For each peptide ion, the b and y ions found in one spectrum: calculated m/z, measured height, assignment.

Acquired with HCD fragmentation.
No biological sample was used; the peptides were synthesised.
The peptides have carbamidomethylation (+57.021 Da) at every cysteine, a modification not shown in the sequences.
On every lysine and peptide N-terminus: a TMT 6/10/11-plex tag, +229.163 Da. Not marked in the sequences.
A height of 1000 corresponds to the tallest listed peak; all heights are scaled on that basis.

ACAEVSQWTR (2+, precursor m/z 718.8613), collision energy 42
```text
175.119,750 y1
276.167,140 y2
301.207,290 b1
461.238,330 b2
462.246,170 y3
532.275,310 b3
590.305,80 y4
661.318,1000 b4
677.337,70 y5
760.386,380 b5
776.405,210 y6
847.418,250 b6
975.477,170 b7
976.485,90 y8
1136.515,100 y9
```

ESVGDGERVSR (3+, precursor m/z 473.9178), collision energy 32
```text
175.119,60 y1
259.164,60 y4++
262.151,30 y2
352.196,1000 y6++
359.213,40 b1
361.219,60 y3
409.709,10 y7++
438.220,10 y8++
446.245,130 b2
487.754,10 y9++
517.320,30 y4
530.267,30 b8++
531.270,70 y10++
545.313,70 b3
579.801,10 b9++
602.335,70 b4
623.317,60 b10++
703.385,20 y6
717.362,540 b5
774.383,30 b6
875.433,10 y8
903.426,30 b7
```

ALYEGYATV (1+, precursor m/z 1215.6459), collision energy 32
```text
301.207,700 b1
414.291,1000 b2
577.355,720 b3
706.397,890 b4
763.419,780 b5
926.482,800 b6
997.519,600 b7
1098.567,250 b8
```